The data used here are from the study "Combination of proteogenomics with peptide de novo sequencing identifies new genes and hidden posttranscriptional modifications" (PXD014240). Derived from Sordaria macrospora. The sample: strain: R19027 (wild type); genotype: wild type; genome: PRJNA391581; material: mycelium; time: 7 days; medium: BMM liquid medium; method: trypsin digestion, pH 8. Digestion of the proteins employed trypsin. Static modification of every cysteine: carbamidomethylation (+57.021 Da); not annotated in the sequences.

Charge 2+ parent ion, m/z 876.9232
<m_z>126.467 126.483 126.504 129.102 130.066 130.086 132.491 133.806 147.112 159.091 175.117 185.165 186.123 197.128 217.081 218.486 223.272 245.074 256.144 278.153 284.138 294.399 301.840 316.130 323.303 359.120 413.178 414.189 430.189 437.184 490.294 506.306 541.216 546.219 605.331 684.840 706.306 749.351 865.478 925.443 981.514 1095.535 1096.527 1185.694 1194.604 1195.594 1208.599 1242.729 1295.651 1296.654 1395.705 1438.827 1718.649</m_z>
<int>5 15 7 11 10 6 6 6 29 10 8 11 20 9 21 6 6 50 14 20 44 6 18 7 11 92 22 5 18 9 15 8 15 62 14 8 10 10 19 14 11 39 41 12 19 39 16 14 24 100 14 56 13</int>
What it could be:
1) DENVTVDDFIDVIMK	very strong
PTMs: none
Calculated monoisotopic mass: 1751.8288 Da
Share of listed intensity explained: 33%
Bond coverage: 9 of 14
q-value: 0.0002
Source protein: GTP-binding protein 1 (SMACR_07557, A0A8S8ZZU3)
Peak identities: 129.102 is y1-H2O; 130.086 is y1-NH3; 147.112 is y1; 217.081 is a2; 245.074 is b2; 278.153 is y2; 359.120 is b3; 541.216 is b5-H2O; 605.331 is y5; 865.478 is y7; 1095.535 is y9; 1194.604 is y10; 1295.651 is y11